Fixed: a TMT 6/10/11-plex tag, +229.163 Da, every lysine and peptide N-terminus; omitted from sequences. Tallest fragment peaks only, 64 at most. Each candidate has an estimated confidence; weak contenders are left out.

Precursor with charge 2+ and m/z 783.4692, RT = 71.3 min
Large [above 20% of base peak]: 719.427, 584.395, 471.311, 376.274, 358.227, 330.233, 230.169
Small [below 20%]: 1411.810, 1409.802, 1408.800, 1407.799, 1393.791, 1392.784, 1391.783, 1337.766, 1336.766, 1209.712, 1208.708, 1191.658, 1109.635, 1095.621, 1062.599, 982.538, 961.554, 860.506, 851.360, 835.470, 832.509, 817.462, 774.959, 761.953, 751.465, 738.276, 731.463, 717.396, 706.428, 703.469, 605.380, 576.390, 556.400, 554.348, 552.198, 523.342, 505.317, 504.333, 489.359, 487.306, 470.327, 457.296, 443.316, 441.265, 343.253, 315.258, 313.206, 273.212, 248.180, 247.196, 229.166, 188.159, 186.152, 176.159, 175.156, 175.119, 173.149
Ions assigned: 230.169 [tag ion], 358.227 [b1], 471.311 [b2], 376.274 [y1], 584.395 [b3], 330.233 [a1], 982.538 [y6], 706.428 [y4], 1095.621 [y7], 504.333 [y2], 860.506 [b5], 731.463 [b4], 605.380 [y3], 443.316 [a2], 835.470 [y5], 1209.712 [y8 iso1], 1208.708 [y8], 774.959 [p-NH3^2+], 961.554 [b6], 556.400 [a3], 703.469 [a4], 487.306 [y2-NH3], 817.462 [y5-H2O], 1062.599 [b7], 832.509 [a5]
Possible sequences:
* QILFETTQK (confidence 0.99)
Elemental formula: C66[13C]8H122N14[15N]2O20
Intensity explained: 70%
Cleavages seen: 8 of 8
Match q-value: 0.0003
Protein match: Apolipophorins (apolpp, Q9V496)
Residues: 2142-2150
Protein's organism: Drosophila melanogaster
Stretches of unproven order: none

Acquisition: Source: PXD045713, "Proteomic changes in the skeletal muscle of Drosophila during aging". Organism(s): Drosophila melanogaster. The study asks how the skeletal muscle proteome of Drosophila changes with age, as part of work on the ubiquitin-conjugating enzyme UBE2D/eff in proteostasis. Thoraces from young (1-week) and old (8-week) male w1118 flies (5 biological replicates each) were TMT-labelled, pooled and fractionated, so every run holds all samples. Recorded for this sample: run type: fraction series; strain: w1118; material: thorax (skeletal muscle), male; mixed conditions: age 1 week and 8 weeks; fraction: 4. The digesting enzyme was trypsin. The instrument in this experiment was Orbitrap Fusion; ions were fragmented by HCD.